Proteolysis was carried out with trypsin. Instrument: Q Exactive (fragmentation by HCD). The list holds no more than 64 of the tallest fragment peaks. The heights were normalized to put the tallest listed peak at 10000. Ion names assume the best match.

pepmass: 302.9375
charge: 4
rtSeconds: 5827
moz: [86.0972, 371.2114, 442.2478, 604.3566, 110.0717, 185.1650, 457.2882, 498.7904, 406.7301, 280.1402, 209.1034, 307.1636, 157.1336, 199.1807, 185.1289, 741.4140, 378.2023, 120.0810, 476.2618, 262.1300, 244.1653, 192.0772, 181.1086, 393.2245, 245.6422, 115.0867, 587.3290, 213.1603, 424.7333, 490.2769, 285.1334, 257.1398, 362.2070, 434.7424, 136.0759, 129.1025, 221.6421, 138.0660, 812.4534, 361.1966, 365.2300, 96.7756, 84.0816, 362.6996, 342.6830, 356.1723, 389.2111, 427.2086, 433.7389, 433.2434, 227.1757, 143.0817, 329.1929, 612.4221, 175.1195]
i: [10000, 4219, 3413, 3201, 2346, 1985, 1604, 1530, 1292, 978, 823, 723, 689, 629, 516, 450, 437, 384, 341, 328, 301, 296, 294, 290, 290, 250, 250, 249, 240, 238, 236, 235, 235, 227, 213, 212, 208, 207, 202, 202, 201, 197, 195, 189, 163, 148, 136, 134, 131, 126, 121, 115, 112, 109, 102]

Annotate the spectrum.
y2 = 244.1653, y4 = 457.2882, y5 = 604.3566, y6 = 741.4140, y6^2+ = 371.2114, y7 = 812.4534, y7^2+ = 406.7301, y8^2+ = 442.2478, y9^2+ = 498.7904, b2 = 213.1603, y1-H2O = 129.1025, y5-NH3 = 587.3290, y6-NH3^2+ = 362.6996, y8-NH3^2+ = 433.7389, y9-NH3^2+ = 490.2769, a2 = 185.1650, int(AA-CO) = 115.0867, int(AA) = 143.0817, int(LA-CO) = 157.1336, int(AH-CO) = 181.1086, int(LA) = 185.1289, int(LL-CO) = 199.1807, int(AH) = 209.1034, int(LL) = 227.1757, int(HF-CO) = 257.1398, int(AAH) = 280.1402, int(HF) = 285.1334, int(AHF) = 356.1723, int(FGR) = 361.1966, int(LAAH) = 393.2245, int(AAHF) = 427.2086, K-NH3 immonium = 84.0816, L/I immonium = 86.0972, H immonium = 110.0717, F immonium = 120.0810

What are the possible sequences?
- VLLAAHFGRPK [almost certain]

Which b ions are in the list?
b2.